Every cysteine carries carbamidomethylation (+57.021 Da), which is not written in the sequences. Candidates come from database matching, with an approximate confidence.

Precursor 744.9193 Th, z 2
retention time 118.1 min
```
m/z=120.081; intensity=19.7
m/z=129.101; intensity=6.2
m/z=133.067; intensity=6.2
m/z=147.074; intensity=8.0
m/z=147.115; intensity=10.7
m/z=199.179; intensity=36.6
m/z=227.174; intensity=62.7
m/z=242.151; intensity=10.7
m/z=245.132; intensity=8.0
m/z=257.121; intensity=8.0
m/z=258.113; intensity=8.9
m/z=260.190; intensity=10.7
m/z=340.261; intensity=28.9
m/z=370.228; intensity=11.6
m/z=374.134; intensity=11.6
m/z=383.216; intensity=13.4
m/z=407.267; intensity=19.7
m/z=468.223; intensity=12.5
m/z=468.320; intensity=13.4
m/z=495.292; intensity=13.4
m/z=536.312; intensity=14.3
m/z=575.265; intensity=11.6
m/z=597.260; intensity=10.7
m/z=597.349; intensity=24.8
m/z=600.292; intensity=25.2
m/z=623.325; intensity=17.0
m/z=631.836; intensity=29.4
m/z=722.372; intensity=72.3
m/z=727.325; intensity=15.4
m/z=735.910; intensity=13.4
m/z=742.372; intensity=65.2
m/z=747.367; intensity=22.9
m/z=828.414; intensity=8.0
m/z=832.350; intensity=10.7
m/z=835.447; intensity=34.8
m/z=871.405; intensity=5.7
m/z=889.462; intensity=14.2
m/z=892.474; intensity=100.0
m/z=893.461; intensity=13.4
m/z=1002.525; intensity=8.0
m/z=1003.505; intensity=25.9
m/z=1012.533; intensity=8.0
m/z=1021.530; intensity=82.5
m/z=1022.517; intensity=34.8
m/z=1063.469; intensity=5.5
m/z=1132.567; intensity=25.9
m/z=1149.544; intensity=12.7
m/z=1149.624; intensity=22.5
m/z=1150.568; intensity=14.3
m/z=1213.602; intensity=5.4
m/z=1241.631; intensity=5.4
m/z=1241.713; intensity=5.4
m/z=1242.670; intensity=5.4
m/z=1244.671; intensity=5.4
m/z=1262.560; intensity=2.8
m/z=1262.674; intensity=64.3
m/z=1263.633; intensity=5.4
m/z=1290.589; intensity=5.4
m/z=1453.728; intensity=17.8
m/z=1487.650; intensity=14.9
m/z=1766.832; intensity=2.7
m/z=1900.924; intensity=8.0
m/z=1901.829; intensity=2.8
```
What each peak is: 147.12 (y1 +K) | 407.27 (y3 +FL) | 536.31 (y4 +E) | 722.37 (y6 +AD) | 835.45 (y7 +I) | 892.47 (y8 +G) | 1021.53 (y9 +E) | 1262.67 (y11 +LQ) | 631.84 (y11^2) | 227.17 (b2 +LL) | 340.26 (b3 +L) | 468.32 (b4 +Q) | 597.35 (b5 +E) | 129.10 (y1-H2O) | 1003.51 (y9-H2O) | 1132.57 (y10-NH3) | 1244.67 (y11-H2O) | 623.33 (y11-NH3^2) | 199.18 (a2) | 735.91 (prec-H2O^2) | 242.15 (internal LQ) | 120.08 (immonium F)
Leading candidate: LLLQEGIADEFLK
Match probability: 0.99
PTMs: none | Intensity explained: 59% | Measured neutral mass: 1487.824 Da

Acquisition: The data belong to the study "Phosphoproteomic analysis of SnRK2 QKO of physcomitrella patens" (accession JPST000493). The sample: organism: Physcomitrella patens. The peptides come from proteins digested with trypsin. The instrument was TripleTOF 5600.